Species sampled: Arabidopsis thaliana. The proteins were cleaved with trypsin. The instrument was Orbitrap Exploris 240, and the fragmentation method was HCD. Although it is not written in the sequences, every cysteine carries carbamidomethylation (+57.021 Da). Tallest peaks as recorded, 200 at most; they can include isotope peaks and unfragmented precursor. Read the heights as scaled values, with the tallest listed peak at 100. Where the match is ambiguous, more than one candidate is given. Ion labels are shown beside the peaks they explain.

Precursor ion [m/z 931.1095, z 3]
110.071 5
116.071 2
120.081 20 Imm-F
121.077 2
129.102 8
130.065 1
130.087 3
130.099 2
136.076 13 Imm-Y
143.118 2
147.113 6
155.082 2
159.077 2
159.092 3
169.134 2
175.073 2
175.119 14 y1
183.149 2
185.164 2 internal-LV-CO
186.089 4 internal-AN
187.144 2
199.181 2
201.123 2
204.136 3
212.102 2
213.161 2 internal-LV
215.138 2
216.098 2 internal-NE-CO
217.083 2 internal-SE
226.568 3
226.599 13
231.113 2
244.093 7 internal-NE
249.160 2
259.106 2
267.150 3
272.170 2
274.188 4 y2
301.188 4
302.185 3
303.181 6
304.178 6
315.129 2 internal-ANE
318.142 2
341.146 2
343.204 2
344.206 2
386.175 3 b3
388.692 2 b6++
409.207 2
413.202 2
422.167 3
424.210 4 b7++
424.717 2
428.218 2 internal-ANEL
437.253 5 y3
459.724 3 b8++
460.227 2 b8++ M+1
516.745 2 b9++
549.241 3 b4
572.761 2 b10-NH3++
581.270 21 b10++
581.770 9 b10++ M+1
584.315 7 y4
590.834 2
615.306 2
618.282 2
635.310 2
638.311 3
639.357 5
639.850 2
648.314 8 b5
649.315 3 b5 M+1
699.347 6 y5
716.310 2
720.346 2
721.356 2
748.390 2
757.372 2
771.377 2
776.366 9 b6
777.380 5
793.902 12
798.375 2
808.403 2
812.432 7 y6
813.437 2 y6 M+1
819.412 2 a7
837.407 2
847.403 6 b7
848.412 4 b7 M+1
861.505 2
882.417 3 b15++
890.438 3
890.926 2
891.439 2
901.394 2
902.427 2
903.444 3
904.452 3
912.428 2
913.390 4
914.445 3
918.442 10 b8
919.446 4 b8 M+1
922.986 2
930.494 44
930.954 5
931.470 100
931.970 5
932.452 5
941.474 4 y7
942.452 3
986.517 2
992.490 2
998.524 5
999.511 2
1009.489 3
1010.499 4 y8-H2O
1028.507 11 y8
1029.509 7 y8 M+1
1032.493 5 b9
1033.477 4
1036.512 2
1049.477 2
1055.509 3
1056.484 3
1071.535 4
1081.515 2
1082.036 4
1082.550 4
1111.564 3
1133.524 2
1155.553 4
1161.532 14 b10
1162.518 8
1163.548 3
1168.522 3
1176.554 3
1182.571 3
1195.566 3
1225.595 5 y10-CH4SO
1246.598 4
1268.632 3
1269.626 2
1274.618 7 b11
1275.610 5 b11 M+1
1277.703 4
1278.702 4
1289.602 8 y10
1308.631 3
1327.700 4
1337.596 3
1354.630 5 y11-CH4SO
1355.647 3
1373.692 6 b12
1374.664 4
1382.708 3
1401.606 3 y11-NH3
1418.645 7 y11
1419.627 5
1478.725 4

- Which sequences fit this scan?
  RNDYVQAANELVENM(ox)SELDFYVR
Confidence in the match: very high, 99%

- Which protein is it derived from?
  Photosynthetic NDH subunit of lumenal location 2, chloroplastic (PNSL2, Q9XI73), residues 142 to 164 (shared; other genes: 1).

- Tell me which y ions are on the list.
  y1, y2, y3, y4, y5, y6, y7, y8, y10 and y11.

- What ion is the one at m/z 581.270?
  Ion: b10++. m/z: 581.270. Corresponds to the first 10 residues (RNDYVQAANE), charge 2+.

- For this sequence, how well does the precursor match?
  theoretical_mz=931.1046; error=+5.3 ppm.